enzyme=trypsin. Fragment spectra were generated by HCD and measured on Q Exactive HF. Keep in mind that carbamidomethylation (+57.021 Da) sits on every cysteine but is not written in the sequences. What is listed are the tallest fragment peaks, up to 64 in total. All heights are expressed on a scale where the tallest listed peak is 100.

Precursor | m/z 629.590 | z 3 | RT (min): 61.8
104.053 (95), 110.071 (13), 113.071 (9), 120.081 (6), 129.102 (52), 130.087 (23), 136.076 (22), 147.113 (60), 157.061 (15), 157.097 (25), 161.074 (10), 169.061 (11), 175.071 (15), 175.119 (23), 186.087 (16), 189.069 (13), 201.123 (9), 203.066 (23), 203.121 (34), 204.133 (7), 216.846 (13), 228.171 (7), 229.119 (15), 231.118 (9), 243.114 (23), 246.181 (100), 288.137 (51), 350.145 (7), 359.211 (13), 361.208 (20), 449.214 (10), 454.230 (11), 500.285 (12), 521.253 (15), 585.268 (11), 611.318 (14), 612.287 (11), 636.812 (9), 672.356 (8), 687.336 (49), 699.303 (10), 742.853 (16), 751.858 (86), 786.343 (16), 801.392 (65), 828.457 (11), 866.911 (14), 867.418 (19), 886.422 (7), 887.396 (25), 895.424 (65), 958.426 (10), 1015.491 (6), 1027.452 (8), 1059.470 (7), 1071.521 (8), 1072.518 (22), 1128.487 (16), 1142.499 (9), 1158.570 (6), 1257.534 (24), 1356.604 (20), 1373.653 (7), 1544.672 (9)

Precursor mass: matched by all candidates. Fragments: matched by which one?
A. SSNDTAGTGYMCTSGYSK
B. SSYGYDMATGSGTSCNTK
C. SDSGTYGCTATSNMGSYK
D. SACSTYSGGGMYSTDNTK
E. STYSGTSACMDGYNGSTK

C (SDSGTYGCTATSNMGSYK). b and y ions that find a matching peak: 3 for A, 2 for B, 9 for C, 1 for D and 1 for E.

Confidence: 99%
Ions assigned: y1 at 147.113, y4 at 454.230, y5 at 585.268, y6 at 699.303, y7 at 786.343, y8 at 887.396, y9 at 958.426, y10 at 1059.470, b2 at 203.066, y1-18 at 129.102, y1-17 at 130.087, a2 at 175.071, imm(M) at 104.053, imm(Y) at 136.076
Likely interfering peptide: VGMVETNSQDRPVDDVK/3 at m/z 630.31, with b2 at 157.097, y2 at 246.181, b3 at 288.137, y3 at 361.208, y6 at 672.356, y7 at 828.457, y10 at 1158.570, y12 at 1373.653